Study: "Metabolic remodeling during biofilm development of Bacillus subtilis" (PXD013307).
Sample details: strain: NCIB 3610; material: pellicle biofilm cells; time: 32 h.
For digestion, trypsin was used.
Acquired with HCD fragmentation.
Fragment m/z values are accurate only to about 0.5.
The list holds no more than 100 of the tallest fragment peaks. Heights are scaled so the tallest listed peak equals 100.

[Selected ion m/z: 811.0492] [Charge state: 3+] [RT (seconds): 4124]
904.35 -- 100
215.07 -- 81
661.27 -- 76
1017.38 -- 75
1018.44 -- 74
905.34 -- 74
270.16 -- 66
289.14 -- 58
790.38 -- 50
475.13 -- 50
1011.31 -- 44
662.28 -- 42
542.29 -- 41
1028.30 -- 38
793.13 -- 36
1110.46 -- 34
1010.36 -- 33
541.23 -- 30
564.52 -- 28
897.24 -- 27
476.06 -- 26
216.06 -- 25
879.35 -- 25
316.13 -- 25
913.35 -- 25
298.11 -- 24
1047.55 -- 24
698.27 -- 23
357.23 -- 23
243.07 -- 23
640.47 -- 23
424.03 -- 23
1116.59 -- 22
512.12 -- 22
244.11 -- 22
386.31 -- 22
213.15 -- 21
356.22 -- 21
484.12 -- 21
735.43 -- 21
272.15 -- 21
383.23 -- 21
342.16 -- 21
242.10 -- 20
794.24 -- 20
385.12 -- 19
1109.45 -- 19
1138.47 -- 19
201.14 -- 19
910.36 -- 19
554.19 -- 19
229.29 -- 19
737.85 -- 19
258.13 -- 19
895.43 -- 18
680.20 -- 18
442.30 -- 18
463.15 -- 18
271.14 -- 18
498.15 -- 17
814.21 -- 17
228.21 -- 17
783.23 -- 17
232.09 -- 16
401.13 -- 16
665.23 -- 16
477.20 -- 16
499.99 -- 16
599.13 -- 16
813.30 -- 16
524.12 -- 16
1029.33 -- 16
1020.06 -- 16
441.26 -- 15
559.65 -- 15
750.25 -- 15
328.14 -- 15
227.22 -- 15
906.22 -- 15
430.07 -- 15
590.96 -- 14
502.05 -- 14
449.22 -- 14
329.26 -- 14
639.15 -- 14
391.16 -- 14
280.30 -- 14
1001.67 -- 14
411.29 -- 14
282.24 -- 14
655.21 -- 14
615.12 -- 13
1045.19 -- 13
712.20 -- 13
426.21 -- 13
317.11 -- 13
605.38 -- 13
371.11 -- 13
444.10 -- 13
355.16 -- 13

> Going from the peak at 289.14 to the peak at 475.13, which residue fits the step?
Delta = 185.99; match: tryptophan (W) (residue mass 186.08).

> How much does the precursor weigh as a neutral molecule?
Multiplying (m/z − 1.00728) by 3 gives a neutral mass of 2430.126 Da.

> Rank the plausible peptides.
TITSSDYEMVTSVLNEWWGGR, very high

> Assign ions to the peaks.
- y2, 232.09
- y3, 289.14
- y4, 475.13
- y5, 661.27
- y6, 790.38
- y7, 904.35
- y8, 1017.38
- y9, 1116.59
- b2, 215.07
- b3, 316.13
- b8, 897.24
- b9, 1028.30
- b3-H2O, 298.11
- b4-H2O, 385.12
- b7-H2O, 750.25
- b8-H2O, 879.35
- b9-H2O, 1010.36
- b10-H2O or y19^2, 1109.45
- y5+i, 662.28
- y7+i, 905.34
- b9+i, 1029.33

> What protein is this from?
Uncharacterized protein YqjY (yqjY, P54562), residues 5 to 25.

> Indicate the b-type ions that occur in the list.
b2, b3, b8 and b9.

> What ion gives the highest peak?
That's y7 at m/z 904.35, in other words the last 7 residues (NEWWGGR), charge 1+.

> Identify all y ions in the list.
y2, y3, y4, y5, y6, y7, y8 and y9.